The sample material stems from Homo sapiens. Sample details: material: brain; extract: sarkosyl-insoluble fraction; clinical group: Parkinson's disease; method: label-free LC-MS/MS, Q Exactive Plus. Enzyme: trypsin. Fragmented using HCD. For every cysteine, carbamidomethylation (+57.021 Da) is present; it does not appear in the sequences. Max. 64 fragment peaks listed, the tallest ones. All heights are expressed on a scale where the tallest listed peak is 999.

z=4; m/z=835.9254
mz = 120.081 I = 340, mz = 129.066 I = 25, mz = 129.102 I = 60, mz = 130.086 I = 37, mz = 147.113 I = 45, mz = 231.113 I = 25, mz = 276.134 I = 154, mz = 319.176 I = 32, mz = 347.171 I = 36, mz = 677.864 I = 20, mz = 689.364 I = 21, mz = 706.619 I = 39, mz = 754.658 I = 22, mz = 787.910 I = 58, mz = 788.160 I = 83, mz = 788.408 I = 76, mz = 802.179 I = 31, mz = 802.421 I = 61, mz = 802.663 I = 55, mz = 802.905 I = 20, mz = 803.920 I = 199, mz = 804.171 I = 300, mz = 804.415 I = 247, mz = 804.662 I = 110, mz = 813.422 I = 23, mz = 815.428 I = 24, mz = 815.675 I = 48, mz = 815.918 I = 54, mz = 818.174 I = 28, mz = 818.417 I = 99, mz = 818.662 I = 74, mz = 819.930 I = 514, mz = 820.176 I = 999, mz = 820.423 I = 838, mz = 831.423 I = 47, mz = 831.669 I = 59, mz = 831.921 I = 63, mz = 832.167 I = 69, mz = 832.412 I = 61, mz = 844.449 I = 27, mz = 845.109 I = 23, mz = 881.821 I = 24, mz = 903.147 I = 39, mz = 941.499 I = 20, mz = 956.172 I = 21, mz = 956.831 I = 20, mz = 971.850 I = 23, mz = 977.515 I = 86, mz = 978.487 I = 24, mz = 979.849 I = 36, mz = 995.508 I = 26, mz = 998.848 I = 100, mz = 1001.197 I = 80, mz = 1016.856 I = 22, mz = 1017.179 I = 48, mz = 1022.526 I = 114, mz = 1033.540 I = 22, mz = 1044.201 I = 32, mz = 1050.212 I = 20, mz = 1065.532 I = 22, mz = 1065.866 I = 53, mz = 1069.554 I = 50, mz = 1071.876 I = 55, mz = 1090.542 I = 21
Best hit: AGFAGDDAPRAVFPSIVGRPRHQGVM(ox)VGM(ox)GQK (prob. 90%)
Mods: oxidation on M26 and oxidation on M29; Chemical formula: C144H230N46O42S2; Bond coverage: 10 of 31; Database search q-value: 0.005; Neutral mass: 3339.672 Da; Stretches of unproven order: A8-F13, P14-S15, I16-R21, H22-Q31
Fragment annotation:
y1 147.113
y17 2+ 941.499
y19 2+ 1033.540
y19 3+ 689.364
y25 3+ 903.147
y27 3+ 979.849
y28 3+ 998.848
y29 3+ 1022.526
y31 3+ 1090.542
b2 129.066
b3 276.134
b4 347.171
b21 2+ 1069.554
b31 3+ 1065.532
y1-H2O 129.102
y1-NH3 130.086
a4 319.176
p-CH4SO 4+ 819.930
p-H2O 4+ 831.423
p-NH3 4+ 831.669
imm. F 120.081
p-CH4SO 4+ iso1 820.176
p-CH4SO 4+ iso2 820.423
p-NH3 4+ iso1 831.921
p-NH3 4+ iso2 832.167
p-NH3 4+ iso3 832.412
b31 3+ iso1 1065.866